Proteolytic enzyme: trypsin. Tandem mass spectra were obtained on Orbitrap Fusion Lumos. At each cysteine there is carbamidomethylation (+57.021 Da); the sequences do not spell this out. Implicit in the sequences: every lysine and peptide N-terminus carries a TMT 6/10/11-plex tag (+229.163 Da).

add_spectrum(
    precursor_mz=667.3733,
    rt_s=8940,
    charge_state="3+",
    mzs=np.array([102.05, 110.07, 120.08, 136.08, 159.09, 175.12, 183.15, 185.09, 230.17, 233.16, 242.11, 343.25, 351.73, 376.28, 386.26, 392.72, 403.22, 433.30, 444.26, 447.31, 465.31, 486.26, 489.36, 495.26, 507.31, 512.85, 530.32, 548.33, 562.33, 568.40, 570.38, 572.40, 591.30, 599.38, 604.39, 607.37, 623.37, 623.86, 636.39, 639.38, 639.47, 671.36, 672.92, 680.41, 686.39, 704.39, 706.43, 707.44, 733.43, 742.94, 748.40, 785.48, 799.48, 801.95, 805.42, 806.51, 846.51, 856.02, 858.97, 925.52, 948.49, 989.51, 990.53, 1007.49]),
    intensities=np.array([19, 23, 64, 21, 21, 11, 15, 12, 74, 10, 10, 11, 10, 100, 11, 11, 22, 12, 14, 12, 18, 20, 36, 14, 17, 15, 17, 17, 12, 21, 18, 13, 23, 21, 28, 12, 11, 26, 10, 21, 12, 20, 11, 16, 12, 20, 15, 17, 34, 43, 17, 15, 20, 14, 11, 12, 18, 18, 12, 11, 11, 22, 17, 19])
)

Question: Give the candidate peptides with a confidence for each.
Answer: DVM[Oxidation]LTTTFLEDIK
Assignment confidence: confident, 99%

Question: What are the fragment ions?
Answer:
| m/z | ion |
|---|---|
| 102.05 | immonium E |
| 120.08 | immonium F |
| 230.17 | cleaved tag |
| 376.28 | y1+ |
| 444.26 | b2+ |
| 489.36 | y2+ |
| 591.30 | b3+ |
| 604.39 | y3+ |
| 704.39 | b4+ |
| 733.43 | y4+ |
| 846.51 | y5+ |
| 989.51 | b7-H2O+ |